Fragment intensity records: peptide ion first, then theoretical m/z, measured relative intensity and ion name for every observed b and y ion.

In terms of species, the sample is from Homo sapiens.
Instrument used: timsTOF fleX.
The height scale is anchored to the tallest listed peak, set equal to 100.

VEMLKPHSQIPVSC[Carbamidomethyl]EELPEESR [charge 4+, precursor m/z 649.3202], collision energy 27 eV
262.151;26 y2
309.148;40 y5(2+)
365.690;31 y6(2+)
391.194;29 y3
520.236;26 y4
525.774;32 b9(2+)
582.316;40 b10(2+)
601.338;26 b5
617.289;100 y5
618.264;32 y10(2+)
680.376;25 b12(2+)
730.373;47 y6
803.908;40 b14(2+)
859.416;18 y7
868.429;25 b15(2+)
932.950;21 b16(2+)
988.458;15 y8
989.492;19 b17(2+)
1163.624;19 b10

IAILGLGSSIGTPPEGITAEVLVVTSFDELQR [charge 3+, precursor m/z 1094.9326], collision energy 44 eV
303.178;46 y2
416.262;79 y3
468.318;100 b5
545.304;57 y4
581.402;42 b6
660.331;24 y5
725.456;53 b8
807.400;21 y6
894.432;94 y7
939.004;23 y17(2+)
982.593;66 b11
995.479;79 y8
1083.641;42 b12
1094.548;46 y9
1100.578;49 y20(2+)
1179.613;50 y22(2+)
1193.616;70 y10
1306.700;64 y11

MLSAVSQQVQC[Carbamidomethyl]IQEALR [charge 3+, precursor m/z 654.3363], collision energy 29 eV
245.132;36 b2
288.203;60 y2
359.240;23 y3
403.201;25 b4
445.232;57 y7(2+)
488.283;27 y4
502.269;41 b5
509.261;55 y8(2+)
558.795;28 y9(2+)
589.301;35 b6
616.341;100 y5
622.824;56 y10(2+)
686.854;38 y11(2+)
717.360;26 b7
729.425;70 y6
730.370;74 y12(2+)
779.904;43 y13(2+)
815.422;26 y14(2+)
845.419;32 b8
858.939;40 y15(2+)
889.456;16 y7
915.481;52 y16(2+)
944.487;65 b9
1017.515;65 y8
1072.546;17 b10
1116.583;48 y9
1232.576;6 b11
1244.642;53 y10

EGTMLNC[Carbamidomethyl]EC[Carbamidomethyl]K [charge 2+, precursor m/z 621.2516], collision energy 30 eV
288.119;62 b3
307.143;95 y2
532.244;55 b5
596.217;67 y4
710.260;100 y5
806.317;79 b7
823.344;98 y6
935.360;11 b8
954.384;72 y7
1055.432;61 y8
1112.453;59 y9

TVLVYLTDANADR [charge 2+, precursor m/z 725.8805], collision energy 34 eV
290.146;60 y2
314.207;62 b3
413.276;79 b4
475.226;43 y4
546.263;50 y5
576.339;38 b5
661.290;52 y6
689.423;31 b6
762.338;61 y7
790.471;43 b7
875.422;45 y8
1038.485;100 y9
1137.553;19 y10
1250.638;29 y11

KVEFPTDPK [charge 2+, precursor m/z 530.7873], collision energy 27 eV
244.166;18 y2
357.213;39 b3
359.193;28 y3
504.282;78 b4
557.293;23 y5
704.361;16 y6
817.409;100 b7
833.404;63 y7
932.472;21 y8

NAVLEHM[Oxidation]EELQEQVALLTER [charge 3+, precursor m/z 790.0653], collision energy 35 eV
405.209;18 y3
518.293;21 y4
529.796;29 y9(2+)
535.235;37 b9(2+)
593.825;61 y10(2+)
631.377;32 y5
650.367;53 y11(2+)
655.806;44 b11(2+)
702.414;100 y6
714.888;47 y12(2+)
720.327;37 b12(2+)
784.357;50 b13(2+)
801.483;32 y7
811.377;13 b7
833.891;53 b14(2+)
869.409;30 b15(2+)
921.457;57 y15(2+)
925.951;36 b16(2+)
929.541;33 y8
940.419;32 b8
982.493;34 b17(2+)
1042.520;27 y17(2+)
1058.584;27 y9
1069.462;34 b9
1182.546;6 b10
1186.643;32 y10
1310.604;22 b11
1439.647;32 b12

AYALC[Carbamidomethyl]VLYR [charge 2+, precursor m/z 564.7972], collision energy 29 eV
235.108;68 b2
306.145;47 b3
451.266;100 y3
550.335;39 y4
710.365;29 y5
791.412;43 b7
823.449;49 y6
894.487;94 y7
1057.550;16 y8

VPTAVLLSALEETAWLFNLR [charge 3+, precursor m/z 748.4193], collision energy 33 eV
288.203;12 y2
402.246;36 y3
424.742;27 y6(2+)
468.282;18 b5
510.785;17 y8(2+)
549.314;67 y4
575.306;23 y9(2+)
581.366;23 b6
639.828;24 y10(2+)
662.398;58 y5
694.450;19 b7
781.482;12 b8
831.946;27 y14(2+)
848.478;100 y6
852.519;50 b9
888.488;18 y15(2+)
919.515;33 y7
965.603;53 b10
1020.562;31 y8
1072.591;15 y19(2+)
1094.646;9 b11
1149.605;16 y9
1223.688;13 b12
1278.648;11 y10
1324.736;3 b13
1395.773;9 b14

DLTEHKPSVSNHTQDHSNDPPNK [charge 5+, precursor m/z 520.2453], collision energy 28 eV
330.166;46 b3
358.208;40 y3
411.211;96 b7(2+)
455.261;100 y4
459.209;69 b4
570.288;56 y5
576.257;10 y10(2+)
673.328;72 b12(2+)
695.311;79 y12(2+)
724.362;32 b6
771.363;68 y7
845.382;51 y15(2+)
913.924;76 b16(2+)
937.425;55 y17(2+)
1151.508;10 y10

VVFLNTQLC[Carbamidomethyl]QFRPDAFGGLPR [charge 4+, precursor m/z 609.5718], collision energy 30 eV
323.687;65 y6(2+)
346.213;31 b3
385.256;36 y3
442.277;46 y4
459.297;68 b4
499.299;57 y5
543.296;70 y10(2+)
573.340;42 b5
616.830;42 y11(2+)
646.367;45 y6
674.387;22 b6
680.860;44 y12(2+)
717.404;48 y7
760.875;100 y13(2+)
802.424;41 b13(2+)
802.446;51 b7
817.417;22 y14(2+)
881.446;61 y15(2+)
895.456;33 b15(2+)
915.530;22 b8
929.484;39 y9
931.970;68 y16(2+)
988.992;35 y17(2+)
1045.534;18 y18(2+)

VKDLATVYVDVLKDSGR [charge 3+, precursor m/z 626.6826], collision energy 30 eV
319.172;22 y3
338.193;20 y6(2+)
343.198;27 b3
434.199;25 y4
456.282;31 b4
494.775;25 y9(2+)
527.319;13 b5
562.294;40 y5
576.306;47 y10(2+)
625.841;26 y11(2+)
628.366;20 b6
675.378;21 y6
676.364;34 y12(2+)
711.883;41 y13(2+)
722.924;24 b13(2+)
727.435;18 b7
768.425;80 y14(2+)
774.447;12 y7
780.438;22 b14(2+)
825.938;100 y15(2+)
889.474;23 y8
889.986;48 y16(2+)
890.498;25 b8
988.542;18 y9
1151.605;13 y10
1250.674;22 y11